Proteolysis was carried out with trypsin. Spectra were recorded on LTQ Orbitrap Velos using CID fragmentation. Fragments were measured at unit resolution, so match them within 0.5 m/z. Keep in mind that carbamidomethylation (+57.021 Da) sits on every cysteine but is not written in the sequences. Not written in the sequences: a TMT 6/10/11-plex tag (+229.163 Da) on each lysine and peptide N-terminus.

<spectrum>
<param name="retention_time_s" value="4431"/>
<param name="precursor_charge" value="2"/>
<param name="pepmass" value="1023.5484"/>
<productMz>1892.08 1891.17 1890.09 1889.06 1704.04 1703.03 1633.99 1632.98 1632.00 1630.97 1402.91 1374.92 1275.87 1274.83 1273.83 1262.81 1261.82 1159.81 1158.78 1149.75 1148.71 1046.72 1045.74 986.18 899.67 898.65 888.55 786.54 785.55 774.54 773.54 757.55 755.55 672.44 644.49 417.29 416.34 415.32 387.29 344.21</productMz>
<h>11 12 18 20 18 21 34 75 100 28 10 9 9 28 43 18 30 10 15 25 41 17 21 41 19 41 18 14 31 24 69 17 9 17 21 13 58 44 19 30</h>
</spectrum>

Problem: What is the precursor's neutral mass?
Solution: Computed: 2045.082 Da. Method: (m/z − 1.00728) × 2.

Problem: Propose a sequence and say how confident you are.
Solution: NAPCIIFIDEIDAIGR
Posterior probability: 99%

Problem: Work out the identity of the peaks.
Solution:
416.34  y4+
644.49  y6+
773.54  y7+
888.55  y8+
1148.71  y10+
1261.82  y11+
1374.92  y12+
1632.00  y14+
1703.03  y15+
344.21  b1+
415.32  b2+
672.44  b4+
785.55  b5+
898.65  b6+
1045.74  b7+
1158.78  b8+
1273.83  b9+
1402.91  b10+
1630.97  b12+
755.55  y7-H2O+
387.29  a2+
757.55  a5+
417.29  y4+ iso1
774.54  y7+ iso1
786.54  b5+ iso1
899.67  b6+ iso1
1046.72  b7+ iso1
1149.75  y10+ iso1
1159.81  b8+ iso1
1262.81  y11+ iso1
1274.83  b9+ iso1
1632.98  y14+ iso1
1704.04  y15+ iso1

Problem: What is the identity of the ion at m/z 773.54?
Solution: Assignment for m/z 773.54: y7+, i.e. the last 7 residues (EIDAIGR), charge 1+.

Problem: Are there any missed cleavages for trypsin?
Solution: No missed cleavages.

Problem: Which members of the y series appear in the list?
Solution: y4, y6, y7, y8, y10, y11, y12, y14 and y15.

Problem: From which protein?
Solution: AAA+ ATPase domain-containing protein (PECAL_6P02960, A0A8J2SW97), residues 246 to 261 (other genes whose proteins hold it: 2).